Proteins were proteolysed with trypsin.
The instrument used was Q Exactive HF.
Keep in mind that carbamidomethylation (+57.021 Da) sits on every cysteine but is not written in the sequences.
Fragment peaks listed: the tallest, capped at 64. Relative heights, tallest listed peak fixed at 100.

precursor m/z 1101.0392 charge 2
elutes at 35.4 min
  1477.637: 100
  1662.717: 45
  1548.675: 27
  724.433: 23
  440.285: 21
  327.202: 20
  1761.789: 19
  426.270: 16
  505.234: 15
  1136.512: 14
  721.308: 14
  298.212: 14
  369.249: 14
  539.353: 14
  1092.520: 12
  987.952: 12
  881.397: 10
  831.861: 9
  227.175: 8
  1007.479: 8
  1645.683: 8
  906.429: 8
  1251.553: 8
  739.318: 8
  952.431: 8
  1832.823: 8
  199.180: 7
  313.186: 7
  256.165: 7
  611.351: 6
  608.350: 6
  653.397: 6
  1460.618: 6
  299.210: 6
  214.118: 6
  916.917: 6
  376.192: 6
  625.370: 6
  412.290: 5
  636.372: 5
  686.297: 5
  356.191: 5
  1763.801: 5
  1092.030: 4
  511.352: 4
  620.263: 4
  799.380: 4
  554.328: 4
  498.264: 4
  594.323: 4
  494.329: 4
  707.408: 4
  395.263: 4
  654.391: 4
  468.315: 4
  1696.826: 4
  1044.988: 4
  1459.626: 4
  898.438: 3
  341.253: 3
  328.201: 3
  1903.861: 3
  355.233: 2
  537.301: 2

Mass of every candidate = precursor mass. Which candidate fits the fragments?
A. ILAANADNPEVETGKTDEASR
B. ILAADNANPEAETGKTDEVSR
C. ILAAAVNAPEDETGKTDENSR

Candidate C, ILAAAVNAPEDETGKTDENSR.

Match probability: 99%
Peak annotations:
* 199.18 = a2
* 214.12 = internal VN
* 227.18 = b2
* 256.17 = internal LAA
* 298.21 = b3
* 313.19 = internal AAAV
* 327.20 = internal LAAA
* 341.25 = a4
* 356.19 = internal AAVN
* 369.25 = b4
* 376.19 = y3
* 412.29 = a5
* 440.29 = b5
* 505.23 = y4
* 539.35 = b6
* 620.26 = y5
* 636.37 = b7-NH3
* 653.40 = b7
* 707.41 = b8-NH3
* 721.31 = y6
* 724.43 = b8
* 739.32 = y13^2
* 831.86 = y15^2
* 881.40 = y16^2
* 906.43 = y8
* 916.92 = y17^2
* 952.43 = y18^2
* 987.95 = y19^2
* 1007.48 = y9
* 1092.03 = p-H2O^2
* 1092.52 = p-NH3^2
* 1136.51 = y10
* 1251.55 = y11
* 1459.63 = y13-H2O
* 1460.62 = y13-NH3
* 1477.64 = y13
* 1548.68 = y14
* 1645.68 = y15-NH3
* 1662.72 = y15
* 1696.83 = b17
* 1761.79 = y16
* 1832.82 = y17
* 1903.86 = y18